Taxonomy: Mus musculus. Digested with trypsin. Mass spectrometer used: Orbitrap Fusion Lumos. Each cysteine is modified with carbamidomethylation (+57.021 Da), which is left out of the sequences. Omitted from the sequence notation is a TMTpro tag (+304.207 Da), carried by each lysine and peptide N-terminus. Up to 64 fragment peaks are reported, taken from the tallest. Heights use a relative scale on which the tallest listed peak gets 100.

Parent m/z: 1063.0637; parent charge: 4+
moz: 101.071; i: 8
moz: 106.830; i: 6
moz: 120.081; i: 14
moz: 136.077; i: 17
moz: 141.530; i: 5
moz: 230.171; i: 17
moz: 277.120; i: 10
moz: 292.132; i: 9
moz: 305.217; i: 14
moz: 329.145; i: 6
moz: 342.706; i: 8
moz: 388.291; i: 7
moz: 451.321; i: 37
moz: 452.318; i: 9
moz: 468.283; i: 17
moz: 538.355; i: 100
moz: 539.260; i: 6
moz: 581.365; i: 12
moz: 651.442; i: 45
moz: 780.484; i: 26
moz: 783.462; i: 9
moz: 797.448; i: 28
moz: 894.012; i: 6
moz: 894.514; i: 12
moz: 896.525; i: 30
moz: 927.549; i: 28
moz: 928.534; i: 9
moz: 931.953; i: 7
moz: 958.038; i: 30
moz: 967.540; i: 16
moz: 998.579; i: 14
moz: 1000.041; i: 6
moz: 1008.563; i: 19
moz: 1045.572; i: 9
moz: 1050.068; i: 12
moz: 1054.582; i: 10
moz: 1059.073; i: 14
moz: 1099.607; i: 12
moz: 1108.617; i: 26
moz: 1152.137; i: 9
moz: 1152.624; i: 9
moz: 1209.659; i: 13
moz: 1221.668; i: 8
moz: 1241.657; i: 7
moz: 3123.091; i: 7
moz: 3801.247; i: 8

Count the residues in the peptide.
Length: 30 residues.

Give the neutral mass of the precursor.
Computed: 4248.226 Da. Method: (m/z − 1.00728) × 4.

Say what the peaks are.
451.321: y1 +K; 538.355: y2 +S; 651.442: y3 +I; 780.484: y4 +E; 927.549: y5 +F; 998.579: y6 +A; 468.283: b1 +Y; 581.365: b2 +L; 797.448: b4 +SE; 896.525: b5 +V; 967.540: b6 +A; 1054.582: b7 +S; 894.012: b11^2; 958.038: b12^2 +Q; 1008.563: b13^2 +T; 1059.073: b14^2 +T; 1108.617: b15^2 +V; 1152.137: b16^2 +S; 1000.041: b13-17^2; 1050.068: b14-18^2; 1099.607: b15-18^2; 277.120: FE internal; 292.132: YQ internal; 101.071: imm(Q); 120.081: imm(F); 136.077: imm(Y); 305.217: cleaved tag; 894.514: b11^2 isotope

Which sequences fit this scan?
YLSEVASGENKQTTVSNSQQAYQEAFEISK
Posterior probability: 99%
Competing matches: none

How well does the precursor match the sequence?
The calculated value is m/z 1063.0575, and the resulting error is +5.9 ppm.

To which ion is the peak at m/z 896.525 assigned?
m/z: 896.525 | Ion: b5 | Description: the first 5 residues (YLSEV), charge 1+

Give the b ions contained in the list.
b1, b2, b4, b5, b6, b7, b11, b12, b13, b14, b15 and b16.